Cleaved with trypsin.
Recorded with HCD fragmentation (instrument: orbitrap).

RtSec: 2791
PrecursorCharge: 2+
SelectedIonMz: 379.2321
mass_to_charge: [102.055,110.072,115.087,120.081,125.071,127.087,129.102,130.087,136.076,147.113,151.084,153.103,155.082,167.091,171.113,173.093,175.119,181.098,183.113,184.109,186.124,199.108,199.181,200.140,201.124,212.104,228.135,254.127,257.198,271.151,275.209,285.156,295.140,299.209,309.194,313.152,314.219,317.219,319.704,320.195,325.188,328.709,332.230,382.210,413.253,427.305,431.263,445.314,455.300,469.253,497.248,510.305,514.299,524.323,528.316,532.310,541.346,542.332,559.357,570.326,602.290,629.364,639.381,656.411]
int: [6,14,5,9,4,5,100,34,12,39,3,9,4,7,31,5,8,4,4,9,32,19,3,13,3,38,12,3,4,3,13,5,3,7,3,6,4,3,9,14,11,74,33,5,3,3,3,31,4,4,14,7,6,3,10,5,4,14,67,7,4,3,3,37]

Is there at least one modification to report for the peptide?
Modifications to report: none.

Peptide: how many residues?
It contains 7 residues.

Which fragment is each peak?
  147.113 y1
  275.209 y2
  332.230 y3
  445.314 y4
  559.357 y5
  656.411 y6
  328.709 y6^2+
  199.108 b2
  313.152 b3
  129.102 y1-18
  130.087 y1-17
  257.198 y2-18
  314.219 y3-18
  427.305 y4-18
  542.332 y5-17
  639.381 y6-17
  320.195 y6-17^2+
  181.098 b2-18
  295.140 b3-18
  171.113 a2
  285.156 a3
  184.109 int. PN-28
  186.124 int. GK
  200.140 int. NL-28
  212.104 int. PN
  228.135 int. NL
  299.209 int. LGK
  325.188 int. PNL
  382.210 int. PNLG
  413.253 int. NLGK
  510.305 int. PNLGK

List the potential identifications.
  TPNLGKK - 0.99

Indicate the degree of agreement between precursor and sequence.
m/z calculated: 379.2320. Resulting error: +0.3 ppm.

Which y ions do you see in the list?
y1, y2, y3, y4, y5 and y6.